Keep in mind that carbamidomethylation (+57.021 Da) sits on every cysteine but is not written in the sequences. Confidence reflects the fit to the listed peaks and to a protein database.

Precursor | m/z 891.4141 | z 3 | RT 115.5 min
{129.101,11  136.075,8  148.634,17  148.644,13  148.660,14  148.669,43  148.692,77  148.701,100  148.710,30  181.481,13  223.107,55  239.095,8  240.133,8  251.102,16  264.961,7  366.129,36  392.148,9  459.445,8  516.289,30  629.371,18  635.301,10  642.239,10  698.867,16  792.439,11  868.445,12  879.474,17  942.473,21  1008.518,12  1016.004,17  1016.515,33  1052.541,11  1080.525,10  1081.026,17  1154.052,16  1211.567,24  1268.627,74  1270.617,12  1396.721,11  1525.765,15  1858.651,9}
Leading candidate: SYDFEFMQVEKPYESYIGANVR
Reliability: near certain
Chemical formula: C122H174N28O38S | Share of listed intensity explained: 52% | Bonds covered: 13 of 21 | Organism: Homo sapiens | Neutral mass: 2671.220 Da | Residues whose order the peaks leave open: S1-Y2, M7-V9, P12-Y13, G18-R22
Peak labels:
- imm. Y, 136.08
- a2, 223.11
- b2, 251.10
- b3, 366.13
- int(DFE), 392.15
- y5, 516.29
- y6, 629.37
- b5, 642.24
- y12(2+), 698.87
- y7, 792.44
- y15-NH3(2+), 868.45
- y8, 879.47
- y16(2+), 942.47
- y9, 1008.52
- y17(2+), 1016.00
- y18(2+), 1080.53
- y18(2+) 13C, 1081.03
- y19(2+), 1154.05
- y20(2+), 1211.57
- y11, 1268.63
- y12, 1396.72
- y13, 1525.77

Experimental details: Material from Homo sapiens was analysed. Sample details: strain: HEK293T; material: cells; genotype: overexpression of FLAG-tagged LARS; extract: anti-FLAG affinity purification, in-gel digest of LARS band. Proteolytic enzyme: trypsin. Tandem mass spectra were obtained on Orbitrap Eclipse.